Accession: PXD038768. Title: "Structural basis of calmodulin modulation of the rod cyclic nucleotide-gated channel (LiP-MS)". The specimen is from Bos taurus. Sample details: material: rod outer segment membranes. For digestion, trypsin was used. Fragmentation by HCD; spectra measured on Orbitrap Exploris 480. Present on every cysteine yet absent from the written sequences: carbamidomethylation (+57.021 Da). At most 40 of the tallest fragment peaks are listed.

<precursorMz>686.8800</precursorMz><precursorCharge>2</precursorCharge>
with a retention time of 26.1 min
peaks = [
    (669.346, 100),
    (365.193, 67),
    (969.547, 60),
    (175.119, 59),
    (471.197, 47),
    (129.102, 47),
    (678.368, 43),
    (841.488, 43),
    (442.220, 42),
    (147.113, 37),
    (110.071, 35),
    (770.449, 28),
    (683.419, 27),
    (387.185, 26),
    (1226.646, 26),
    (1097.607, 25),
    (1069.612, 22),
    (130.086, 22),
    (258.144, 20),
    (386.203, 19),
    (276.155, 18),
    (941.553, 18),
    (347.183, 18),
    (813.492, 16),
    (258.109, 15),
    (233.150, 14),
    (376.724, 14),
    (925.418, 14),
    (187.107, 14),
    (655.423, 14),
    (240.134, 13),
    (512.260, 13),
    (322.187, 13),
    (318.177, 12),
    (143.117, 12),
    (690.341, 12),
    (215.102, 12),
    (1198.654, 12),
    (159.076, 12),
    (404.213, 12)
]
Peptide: RVVQSISAQQEK
P(correct): 0.99
Runners-up: none
Modifications: none | Elemental formula: C57H101N19O20 | Theoretical neutral mass: 1371.7470 Da | Matched intensity: 55% | From protein: ATP synthase peripheral stalk subunit b, mitochondrial (ATP5PB, P13619) | Residues: 222-233 | Species: Bos taurus | Precursor neutral mass: 1371.745 Da | Order taken from the database: R1-I6
Peak identities: y1 +K (147.113), y2 +E (276.155), y3 +Q (404.213), y6 +SAQ (690.341), b6 (683.419), b7 +S (770.449), b8 +A (841.488), b9 +Q (969.547), b10 +Q (1097.607), b11 +E (1226.646), y1-H2O (129.102), y1-NH3 (130.086), y2-H2O (258.144), y3-H2O (386.203), y3-NH3 (387.185), b7-H2O++ (376.724), a6 (655.423), a8 (813.492), a9 (941.553), a10 (1069.612), a11 (1198.654), precursor-NH3++ (678.368), internal-SA (159.076), internal-QE (258.109)